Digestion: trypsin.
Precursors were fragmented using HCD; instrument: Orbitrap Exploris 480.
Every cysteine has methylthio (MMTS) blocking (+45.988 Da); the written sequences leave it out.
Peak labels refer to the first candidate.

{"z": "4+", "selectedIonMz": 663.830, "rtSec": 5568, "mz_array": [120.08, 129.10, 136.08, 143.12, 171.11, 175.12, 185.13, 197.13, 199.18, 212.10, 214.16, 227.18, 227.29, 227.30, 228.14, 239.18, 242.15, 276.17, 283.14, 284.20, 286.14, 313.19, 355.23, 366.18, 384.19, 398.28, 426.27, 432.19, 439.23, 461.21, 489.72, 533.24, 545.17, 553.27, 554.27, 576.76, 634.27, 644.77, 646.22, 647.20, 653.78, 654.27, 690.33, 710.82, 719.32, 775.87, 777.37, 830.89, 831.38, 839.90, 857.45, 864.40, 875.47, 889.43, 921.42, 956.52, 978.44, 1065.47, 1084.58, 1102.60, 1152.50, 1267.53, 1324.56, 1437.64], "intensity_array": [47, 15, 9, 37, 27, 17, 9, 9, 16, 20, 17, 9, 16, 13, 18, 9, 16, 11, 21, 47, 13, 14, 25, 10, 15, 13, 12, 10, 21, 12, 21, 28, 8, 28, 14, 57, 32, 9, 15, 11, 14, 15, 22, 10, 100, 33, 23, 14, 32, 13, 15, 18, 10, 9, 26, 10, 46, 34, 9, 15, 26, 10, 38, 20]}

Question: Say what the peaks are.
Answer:
- 120.08: F immonium
- 136.08: Y immonium
- 143.12: a2
- 171.11: b2
- 175.12: y1
- 185.13: int. LA
- 199.18: int. LL-CO
- 214.16: int. QI-CO
- 227.18: int. LL
- 228.14: int. VQ
- 242.15: int. QI
- 276.17: y2
- 284.20: b3
- 286.14: int. LGD
- 313.19: int. LAAG
- 355.23: b4
- 398.28: a5
- 426.27: b5
- 439.23: y3
- 461.21: y8^2+
- 489.72: y9^2+
- 533.24: y10^2+
- 553.27: y4
- 576.76: y11^2+
- 634.27: y12^2+
- 653.78: y13-H2O^2+
- 654.27: y13-NH3^2+
- 690.33: y5
- 710.82: y14-NH3^2+
- 719.32: y14^2+
- 775.87: y15^2+
- 777.37: y6
- 830.89: y16-H2O^2+
- 831.38: y16-NH3^2+
- 839.90: y16^2+
- 857.45: b10-H2O
- 864.40: y7
- 875.47: b10
- 889.43: y17^2+
- 921.42: y8
- 956.52: b11-H2O
- 978.44: y9
- 1065.47: y10
- 1084.58: b12-H2O
- 1102.60: b12
- 1152.50: y11
- 1267.53: y12
- 1324.56: y13
- 1437.64: y14

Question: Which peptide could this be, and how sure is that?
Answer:
- GLLAAGTGSFVQILGDSSGGSSHNYTR (confidence 99%)